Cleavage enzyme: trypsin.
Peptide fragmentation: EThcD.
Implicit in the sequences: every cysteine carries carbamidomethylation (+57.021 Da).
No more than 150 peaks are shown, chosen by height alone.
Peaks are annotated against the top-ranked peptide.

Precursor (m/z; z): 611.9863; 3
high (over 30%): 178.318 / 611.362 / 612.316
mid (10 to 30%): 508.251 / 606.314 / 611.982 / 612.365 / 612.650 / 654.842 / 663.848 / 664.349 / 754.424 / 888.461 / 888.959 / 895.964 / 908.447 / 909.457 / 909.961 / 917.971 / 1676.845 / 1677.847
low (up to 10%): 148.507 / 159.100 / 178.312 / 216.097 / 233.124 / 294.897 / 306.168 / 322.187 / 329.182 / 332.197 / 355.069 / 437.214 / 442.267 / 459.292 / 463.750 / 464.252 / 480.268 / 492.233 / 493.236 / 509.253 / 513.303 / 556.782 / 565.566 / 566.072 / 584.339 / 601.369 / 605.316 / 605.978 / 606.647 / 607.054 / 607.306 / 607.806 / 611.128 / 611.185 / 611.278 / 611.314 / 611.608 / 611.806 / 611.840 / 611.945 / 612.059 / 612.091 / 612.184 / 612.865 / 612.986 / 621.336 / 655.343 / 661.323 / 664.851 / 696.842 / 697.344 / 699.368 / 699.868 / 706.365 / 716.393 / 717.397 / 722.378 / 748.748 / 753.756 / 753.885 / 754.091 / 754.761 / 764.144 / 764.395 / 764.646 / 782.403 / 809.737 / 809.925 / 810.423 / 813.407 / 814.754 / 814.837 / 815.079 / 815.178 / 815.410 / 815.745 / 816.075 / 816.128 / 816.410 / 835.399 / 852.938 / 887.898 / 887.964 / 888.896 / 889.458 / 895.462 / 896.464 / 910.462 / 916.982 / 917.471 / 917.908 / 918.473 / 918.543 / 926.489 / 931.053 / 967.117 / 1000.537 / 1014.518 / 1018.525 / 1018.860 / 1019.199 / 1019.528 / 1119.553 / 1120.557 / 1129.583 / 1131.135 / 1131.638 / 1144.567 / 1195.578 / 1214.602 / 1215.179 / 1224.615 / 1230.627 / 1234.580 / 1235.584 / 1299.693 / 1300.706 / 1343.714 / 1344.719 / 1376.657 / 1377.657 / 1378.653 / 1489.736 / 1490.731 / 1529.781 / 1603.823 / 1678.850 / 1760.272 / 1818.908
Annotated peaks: y4 (508.251), c16 (1676.845), c16 13C (1677.847), prec+++ (611.982), prec-NH3+++ (606.314), y8 13C (909.457), prec++ 13C (917.971), y8 (908.447), c16 13C2 (1678.850), c13 (1343.714), prec++ 13C2 (918.473), c13 13C (1344.719), prec-H2O+++ (605.978), y8 13C2 (910.462), prec++ (917.471), b7 (699.368), c7 (716.393), c11 (1129.583), prec-NH3+++ 13C (606.647), z11 (1234.580), z10 (1119.553), z13 (1376.657), y4 13C (509.253), y3 (437.214), z13+H (1377.657), z4 (492.233), y5 (621.336), z6 (706.365), z14 (1489.736), z10+H (1120.557), c7 13C (717.397), b6 (584.339), y6 (722.378), y2 (322.187), c6 (601.369), z13+H 13C (1378.653), y13++ (696.842), c12 (1230.627), z15+H (1603.823), b4 (442.267), c10 (1000.537), y12++ (661.323), c15 (1529.781), c4 (459.292), z11+H (1235.584), y15++ 13C (810.423), z2 (306.168), z5 (605.316), z1 (159.100), z14 13C (1490.731), b3 (329.182), b9 (926.489), c2 (233.124), b5 (513.303), y13++ 13C (697.344), y15++ (809.925), z4 13C (493.236), b8 (813.407), b2 (216.097), z7 (835.399)
Plausible peptides:
1. NTLLAADNIGETIADFR 99%
Theoretical neutral mass: 1832.9268 Da; Mass error: +5.6 ppm; Explained intensity: 37%; Bond coverage: 15 of 16; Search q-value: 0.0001; Measured neutral mass: 1832.937 Da; Residues the ladder does not order: N1-T2